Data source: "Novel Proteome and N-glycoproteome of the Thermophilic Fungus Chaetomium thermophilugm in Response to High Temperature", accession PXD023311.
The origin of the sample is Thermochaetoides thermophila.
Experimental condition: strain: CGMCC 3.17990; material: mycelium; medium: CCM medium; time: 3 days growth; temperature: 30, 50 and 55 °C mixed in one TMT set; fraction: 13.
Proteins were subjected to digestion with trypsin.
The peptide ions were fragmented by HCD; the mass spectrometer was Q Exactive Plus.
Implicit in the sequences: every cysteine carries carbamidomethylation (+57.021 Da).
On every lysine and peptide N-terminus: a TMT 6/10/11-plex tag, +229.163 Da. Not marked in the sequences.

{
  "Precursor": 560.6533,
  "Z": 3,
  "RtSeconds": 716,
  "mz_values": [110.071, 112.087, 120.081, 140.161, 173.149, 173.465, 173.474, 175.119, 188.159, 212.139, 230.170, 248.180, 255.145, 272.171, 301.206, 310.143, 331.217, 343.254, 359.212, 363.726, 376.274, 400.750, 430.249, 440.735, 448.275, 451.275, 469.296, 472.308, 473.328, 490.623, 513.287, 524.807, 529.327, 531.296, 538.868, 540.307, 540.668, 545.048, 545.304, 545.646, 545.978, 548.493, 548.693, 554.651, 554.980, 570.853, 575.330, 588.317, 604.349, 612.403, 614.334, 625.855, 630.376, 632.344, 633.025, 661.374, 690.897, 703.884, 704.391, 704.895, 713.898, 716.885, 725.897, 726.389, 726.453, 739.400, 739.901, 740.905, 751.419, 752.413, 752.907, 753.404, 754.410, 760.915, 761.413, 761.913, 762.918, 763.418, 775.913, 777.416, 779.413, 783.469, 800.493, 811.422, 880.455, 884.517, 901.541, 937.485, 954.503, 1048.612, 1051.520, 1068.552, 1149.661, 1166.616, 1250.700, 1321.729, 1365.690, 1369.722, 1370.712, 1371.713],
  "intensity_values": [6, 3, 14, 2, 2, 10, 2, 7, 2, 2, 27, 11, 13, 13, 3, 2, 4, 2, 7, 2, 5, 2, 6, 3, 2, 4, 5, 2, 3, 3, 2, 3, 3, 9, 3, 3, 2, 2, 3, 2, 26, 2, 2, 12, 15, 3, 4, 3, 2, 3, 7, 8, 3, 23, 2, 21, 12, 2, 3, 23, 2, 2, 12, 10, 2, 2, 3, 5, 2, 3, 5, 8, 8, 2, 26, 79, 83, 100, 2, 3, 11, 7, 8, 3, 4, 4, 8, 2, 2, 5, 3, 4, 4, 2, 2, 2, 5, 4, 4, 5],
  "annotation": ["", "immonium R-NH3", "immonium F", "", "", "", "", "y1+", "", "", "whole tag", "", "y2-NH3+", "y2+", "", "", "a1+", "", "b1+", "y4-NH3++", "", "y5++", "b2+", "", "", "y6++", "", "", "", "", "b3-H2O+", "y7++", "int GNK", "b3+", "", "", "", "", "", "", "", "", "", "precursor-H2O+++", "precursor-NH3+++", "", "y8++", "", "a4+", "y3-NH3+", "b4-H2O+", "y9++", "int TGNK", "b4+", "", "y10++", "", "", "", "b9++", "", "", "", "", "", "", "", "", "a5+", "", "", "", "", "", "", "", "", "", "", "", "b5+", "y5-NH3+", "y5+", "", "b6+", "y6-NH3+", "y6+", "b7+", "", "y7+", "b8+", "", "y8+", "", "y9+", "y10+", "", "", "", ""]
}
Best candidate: EATTFTGNKPR
Conf.: 0.99
Chemical formula: C68[13C]8H124N18[15N]2O22
Precursor mass error: -1.6 ppm
Intensity explained: 37%
Bonds covered: 10 of 10
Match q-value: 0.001
From protein: Uncharacterized protein (CTHT_0063810, G0SEH9)
Position in protein: 606-616
Taxon: Chaetomium thermophilum
Observed mass: 1678.938 Da
Residues the ladder does not order: none